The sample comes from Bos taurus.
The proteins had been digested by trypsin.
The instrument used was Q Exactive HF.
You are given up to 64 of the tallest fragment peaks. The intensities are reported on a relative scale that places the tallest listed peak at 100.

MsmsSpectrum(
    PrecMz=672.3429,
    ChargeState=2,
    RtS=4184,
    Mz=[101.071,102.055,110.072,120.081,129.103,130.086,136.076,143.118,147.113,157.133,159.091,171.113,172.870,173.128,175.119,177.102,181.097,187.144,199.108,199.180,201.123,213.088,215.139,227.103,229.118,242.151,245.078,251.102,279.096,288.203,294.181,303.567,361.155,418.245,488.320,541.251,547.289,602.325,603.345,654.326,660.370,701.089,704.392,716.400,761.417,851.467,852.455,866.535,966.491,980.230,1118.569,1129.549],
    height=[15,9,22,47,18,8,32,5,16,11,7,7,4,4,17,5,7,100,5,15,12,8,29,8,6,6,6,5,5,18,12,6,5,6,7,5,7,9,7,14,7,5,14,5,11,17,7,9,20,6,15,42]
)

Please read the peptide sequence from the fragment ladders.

The precursor at m/z 672.3429, charge 2+, has a neutral mass of 1342.671 Da.

y series from the C-terminal end, starting value H2O + H+ (19.018):
y1 175.119: +156.101 = R
y2 288.203: +113.084 = L/I
y4 488.320: +200.117 = perhaps L/I + S, or T + V (order unknown)
y5 603.345: +115.025 = D
y6 704.392: +101.047 = T
y7 851.467: +147.075 = F
y8 966.491: +115.024 = D
y9 1129.549: +163.058 = Y
From: last y ion; to: whole peptide (MH+); difference: 214.13 = perhaps L/I + T (order unknown)

These singly charged ions give only part of the sequence: [214.13]YDFTD[200.117]LR. Each L may be isoleucine.

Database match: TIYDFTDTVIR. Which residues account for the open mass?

Gap 214.13 -> TI (214.132)
Gap 200.117 -> TV (200.116)
The whole peptide comes to 1342.677 Da, against 1342.671 measured.

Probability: 99%
Fragment annotation:
- a2, 187.144
- immonium F, 120.081
- y9, 1129.549
- immonium Y, 136.076
- b2, 215.139
- y8, 966.491
- y2, 288.203
- y7, 851.467
- y1, 175.119
- y6, 704.392
- int TV, 201.123
- y5, 603.345
- y4, 488.320
- int YD, 279.096
- int YD-CO, 251.102
- int TV-CO, 173.128